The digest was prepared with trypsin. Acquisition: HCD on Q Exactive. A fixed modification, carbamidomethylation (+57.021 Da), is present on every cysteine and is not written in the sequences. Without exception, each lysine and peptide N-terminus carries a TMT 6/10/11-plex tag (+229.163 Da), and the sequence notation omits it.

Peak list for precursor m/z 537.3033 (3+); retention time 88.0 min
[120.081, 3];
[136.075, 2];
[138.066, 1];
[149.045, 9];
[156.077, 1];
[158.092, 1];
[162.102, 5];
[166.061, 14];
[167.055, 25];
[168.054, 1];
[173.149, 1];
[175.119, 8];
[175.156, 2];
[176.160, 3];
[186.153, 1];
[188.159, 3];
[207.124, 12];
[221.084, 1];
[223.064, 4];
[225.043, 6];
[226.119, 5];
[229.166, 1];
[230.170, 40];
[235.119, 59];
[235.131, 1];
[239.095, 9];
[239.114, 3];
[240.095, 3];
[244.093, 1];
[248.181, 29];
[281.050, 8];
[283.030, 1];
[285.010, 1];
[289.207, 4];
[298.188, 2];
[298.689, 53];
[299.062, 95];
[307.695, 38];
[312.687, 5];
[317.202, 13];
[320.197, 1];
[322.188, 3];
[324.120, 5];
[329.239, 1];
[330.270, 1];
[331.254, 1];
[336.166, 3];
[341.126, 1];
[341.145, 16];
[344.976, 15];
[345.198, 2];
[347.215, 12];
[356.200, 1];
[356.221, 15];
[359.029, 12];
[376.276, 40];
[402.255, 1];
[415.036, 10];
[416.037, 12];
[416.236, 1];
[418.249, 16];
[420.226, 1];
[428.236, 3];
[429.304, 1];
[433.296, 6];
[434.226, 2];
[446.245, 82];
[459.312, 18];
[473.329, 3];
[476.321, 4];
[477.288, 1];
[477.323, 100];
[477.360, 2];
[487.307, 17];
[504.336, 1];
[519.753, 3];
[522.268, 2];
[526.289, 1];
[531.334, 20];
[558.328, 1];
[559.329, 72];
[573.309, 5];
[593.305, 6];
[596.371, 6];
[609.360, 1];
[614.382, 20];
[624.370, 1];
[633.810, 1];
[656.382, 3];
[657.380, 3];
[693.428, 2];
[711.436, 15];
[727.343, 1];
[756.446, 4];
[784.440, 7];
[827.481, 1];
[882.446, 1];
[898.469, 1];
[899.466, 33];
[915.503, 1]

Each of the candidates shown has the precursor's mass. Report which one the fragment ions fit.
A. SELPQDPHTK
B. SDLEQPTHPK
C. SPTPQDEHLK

Best fit: A

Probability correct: 99%
What each peak is: 207.12 -> int(PH-28), 226.12 -> int(PQ), 230.17 -> whole tag, 235.12 -> int(PH), 239.11 -> int(HT), 244.09 -> int(QD), 289.21 -> a1, 298.69 -> y3-18^2, 307.70 -> y3^2, 317.20 -> b1, 336.17 -> int(PHT), 341.15 -> int(PQD), 347.22 -> y4-18^2, 356.22 -> y4^2, 376.28 -> y1, 418.25 -> a2, 428.24 -> b2-18, 446.25 -> b2, 459.31 -> y2-18, 477.32 -> y2, 526.29 -> y7^2, 531.33 -> a3, 559.33 -> b3, 596.37 -> y3-18, 614.38 -> y3, 656.38 -> b4, 693.43 -> y4-18, 711.44 -> y4, 756.45 -> a5, 784.44 -> b5, 882.45 -> b6-17, 899.47 -> b6